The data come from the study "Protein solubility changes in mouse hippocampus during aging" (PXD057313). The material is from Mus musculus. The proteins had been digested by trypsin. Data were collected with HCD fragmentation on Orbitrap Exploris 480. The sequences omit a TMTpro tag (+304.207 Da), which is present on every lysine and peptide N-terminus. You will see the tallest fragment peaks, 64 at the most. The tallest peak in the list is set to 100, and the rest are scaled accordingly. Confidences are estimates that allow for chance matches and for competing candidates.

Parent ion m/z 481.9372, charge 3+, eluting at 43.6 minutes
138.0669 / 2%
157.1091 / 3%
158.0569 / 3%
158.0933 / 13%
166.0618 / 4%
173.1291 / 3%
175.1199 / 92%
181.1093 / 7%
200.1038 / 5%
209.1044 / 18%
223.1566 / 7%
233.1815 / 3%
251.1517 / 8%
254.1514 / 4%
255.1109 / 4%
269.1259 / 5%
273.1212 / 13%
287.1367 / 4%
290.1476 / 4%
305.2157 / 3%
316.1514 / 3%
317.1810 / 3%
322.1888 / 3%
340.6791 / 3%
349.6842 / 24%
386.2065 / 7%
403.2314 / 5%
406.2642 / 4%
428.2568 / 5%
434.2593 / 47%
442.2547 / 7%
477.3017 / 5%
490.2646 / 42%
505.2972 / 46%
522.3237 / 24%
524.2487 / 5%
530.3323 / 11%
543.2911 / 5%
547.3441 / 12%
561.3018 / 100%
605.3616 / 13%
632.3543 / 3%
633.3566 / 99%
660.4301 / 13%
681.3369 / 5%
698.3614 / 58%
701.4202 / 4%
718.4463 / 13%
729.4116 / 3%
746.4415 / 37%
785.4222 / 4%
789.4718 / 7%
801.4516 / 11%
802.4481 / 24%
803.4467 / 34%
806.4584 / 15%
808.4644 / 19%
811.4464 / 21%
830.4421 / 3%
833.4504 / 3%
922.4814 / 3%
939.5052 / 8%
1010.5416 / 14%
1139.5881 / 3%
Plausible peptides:
1) EAQLHASLDR [very strong, 99%]
Modified residues: only the fixed ones
Elemental formula: C55[13C]7H103N17[15N]2O20
Matched intensity: 76%
Organism: Mus musculus
Precursor neutral mass: 1442.790 Da
Residues the ladder does not order: none
Ion assignments:
- y5, 561.3018
- b3, 633.3566
- y1, 175.1199
- y6, 698.3614
- b1, 434.2593
- b2, 505.2972
- y4, 490.2646
- b4, 746.4415
- y6^2, 349.6842
- y7, 811.4464
- int(HA), 209.1044
- y9, 1010.5416
- a3, 605.3616
- y2-17, 273.1212
- a4, 718.4463
- y1-17, 158.0933
- y8, 939.5052
- int(LH), 251.1517
- b5^2, 442.2547
- int(HA-28), 181.1093
- int(LH-28), 223.1566
- y3-17, 386.2065
- y5-18, 543.2911
- a2, 477.3017
- int(AQ), 200.1038
- y3, 403.2314
- y6-17, 681.3369
- a1, 406.2642
- y2, 290.1476
- intact tag, 305.2157
- y6-18^2, 340.6791
- int(LHA), 322.1888
- b4-17, 729.4116
- y8-17, 922.4814
- int(SLD), 316.1514
- y1-18, 157.1091